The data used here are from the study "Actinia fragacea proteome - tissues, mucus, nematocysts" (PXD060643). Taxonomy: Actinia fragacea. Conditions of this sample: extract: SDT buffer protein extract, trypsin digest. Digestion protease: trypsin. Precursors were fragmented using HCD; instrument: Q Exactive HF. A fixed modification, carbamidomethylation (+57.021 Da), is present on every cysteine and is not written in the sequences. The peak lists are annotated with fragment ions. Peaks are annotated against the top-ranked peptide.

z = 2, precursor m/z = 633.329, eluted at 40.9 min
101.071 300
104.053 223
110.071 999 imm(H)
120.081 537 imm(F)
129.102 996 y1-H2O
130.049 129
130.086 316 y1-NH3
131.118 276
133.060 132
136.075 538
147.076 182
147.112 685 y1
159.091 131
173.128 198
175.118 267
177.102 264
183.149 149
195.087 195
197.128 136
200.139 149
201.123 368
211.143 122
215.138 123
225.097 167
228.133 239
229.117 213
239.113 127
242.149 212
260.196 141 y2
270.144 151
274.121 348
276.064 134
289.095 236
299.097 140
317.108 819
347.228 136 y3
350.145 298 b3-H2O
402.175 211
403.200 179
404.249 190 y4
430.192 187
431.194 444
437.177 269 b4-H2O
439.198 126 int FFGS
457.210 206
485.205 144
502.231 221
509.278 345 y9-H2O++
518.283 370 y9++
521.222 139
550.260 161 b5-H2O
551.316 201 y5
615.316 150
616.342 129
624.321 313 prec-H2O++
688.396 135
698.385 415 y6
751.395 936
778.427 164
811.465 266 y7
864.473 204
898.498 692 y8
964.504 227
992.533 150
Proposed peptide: ETHSIFFGSLK 0.99
Explained intensity: 42%
Source protein: Dolichyl-diphosphooligosaccharide--protein glycosyltransferase 48 kDa subunit (LOC116293889, A0A6P8HLG9)
Location: 41-51
Neutral mass: 1264.643 Da